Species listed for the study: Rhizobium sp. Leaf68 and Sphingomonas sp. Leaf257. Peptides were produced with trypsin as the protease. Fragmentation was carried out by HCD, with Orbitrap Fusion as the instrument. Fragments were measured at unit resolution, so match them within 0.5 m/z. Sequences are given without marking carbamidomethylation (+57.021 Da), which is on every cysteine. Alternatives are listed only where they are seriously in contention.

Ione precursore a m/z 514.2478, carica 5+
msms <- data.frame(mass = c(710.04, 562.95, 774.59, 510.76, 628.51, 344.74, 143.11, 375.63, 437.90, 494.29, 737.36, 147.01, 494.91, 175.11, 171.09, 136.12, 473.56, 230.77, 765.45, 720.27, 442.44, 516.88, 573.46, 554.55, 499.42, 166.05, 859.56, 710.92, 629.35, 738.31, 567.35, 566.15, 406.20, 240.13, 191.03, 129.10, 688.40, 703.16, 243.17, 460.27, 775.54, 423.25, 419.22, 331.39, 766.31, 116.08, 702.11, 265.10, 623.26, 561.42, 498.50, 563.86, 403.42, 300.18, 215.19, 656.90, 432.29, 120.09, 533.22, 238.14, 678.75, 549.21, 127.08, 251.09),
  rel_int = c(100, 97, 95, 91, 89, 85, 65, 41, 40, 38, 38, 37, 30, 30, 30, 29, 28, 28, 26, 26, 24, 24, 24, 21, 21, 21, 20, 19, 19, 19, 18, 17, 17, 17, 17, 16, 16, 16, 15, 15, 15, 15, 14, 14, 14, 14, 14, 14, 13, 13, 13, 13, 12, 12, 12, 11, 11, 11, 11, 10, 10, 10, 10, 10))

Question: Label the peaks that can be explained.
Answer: 175.11 y1 +R; 331.39 y2 +R; 460.27 y3 +E; 688.40 y5 +VE; 344.74 y5++; 437.90 y7++ +AD; 494.29 y8++ +I; 562.95 y9++ +H; 628.51 y10++ +M; 710.04 y11++ +Y; 774.59 y12++ +E; 859.56 y14++ +GL; 243.17 b2 +KN; 406.20 b3 +Y; 566.15 b4 +C; 623.26 b5 +G; 737.36 b6 +N; 656.90 b11++; 549.21 b4-NH3; 720.27 b6-NH3; 215.19 a2; 136.12 imm. Y; 738.31 b6 13C

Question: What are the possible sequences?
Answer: KNYCGNIGLEYMHIADVEERR [very high]

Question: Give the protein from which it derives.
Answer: 2-oxoglutarate dehydrogenase E1 component (HKX05_14810, A0A7Y7UR48, Sphingomonas sanguinis), residues 187 to 207; it is shared, with other genes numbering 2.

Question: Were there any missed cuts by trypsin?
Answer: It contains 2, located after K1 and R20.

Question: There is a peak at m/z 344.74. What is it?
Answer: The ion y5++ accounts for m/z 344.74: the last 5 residues (VEERR), charge 2+.